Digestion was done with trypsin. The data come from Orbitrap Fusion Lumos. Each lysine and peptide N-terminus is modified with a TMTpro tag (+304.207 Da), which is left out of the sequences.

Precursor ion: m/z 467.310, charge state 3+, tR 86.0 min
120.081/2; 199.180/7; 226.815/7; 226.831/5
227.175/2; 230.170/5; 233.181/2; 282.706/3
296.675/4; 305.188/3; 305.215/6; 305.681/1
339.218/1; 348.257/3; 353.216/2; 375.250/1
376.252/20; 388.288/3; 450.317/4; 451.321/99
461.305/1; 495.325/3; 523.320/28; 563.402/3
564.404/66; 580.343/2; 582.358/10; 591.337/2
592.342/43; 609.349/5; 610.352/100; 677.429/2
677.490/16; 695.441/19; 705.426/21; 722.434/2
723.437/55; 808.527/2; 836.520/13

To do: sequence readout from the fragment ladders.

Precursor (3+) at m/z 467.310: neutral mass 1398.908 Da.

y series, read from the C-terminus, beginning at water plus a proton (19.018):
y1 451.321: +432.303 = K(+304.21)
y2 564.404: +113.083 = L/I
y3 677.490: +113.086 = L/I
The gap from the last y ion to the whole peptide (MH+) is 722.43, which corresponds to an unassigned stretch

b ladder, starting at 1.007 for a proton, read from the N-terminus:
b1 376.252: +375.245 = A with the terminal +304.21
b2 523.320: +147.068 = F
b3 610.352: +87.032 = S
b4 723.437: +113.085 = L/I
b5 836.520: +113.083 = L/I
Difference between MH+ less water and the last b ion: 545.38 = possibly K(+304.21) + L/I

The matched sequence, AFSILLK, has a theoretical mass of 1398.910 Da. The ladders do not distinguish L from I.

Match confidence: 0.99
Peaks accounted for: y1+ 451.32, y2+ 564.40, y2++ 282.71, y3+ 677.49, b1+ 376.25, b2+ 523.32, b3+ 610.35, b4+ 723.44, b5+ 836.52, b3-H2O+ 592.34, b4-H2O+ 705.43, a1+ 348.26, a2+ 495.33, a3+ 582.36, a4+ 695.44, a5+ 808.53, prec-H2O+++ 461.31, IL-CO internal 199.18, IL internal 227.18, immonium F 120.08, tag ion 305.22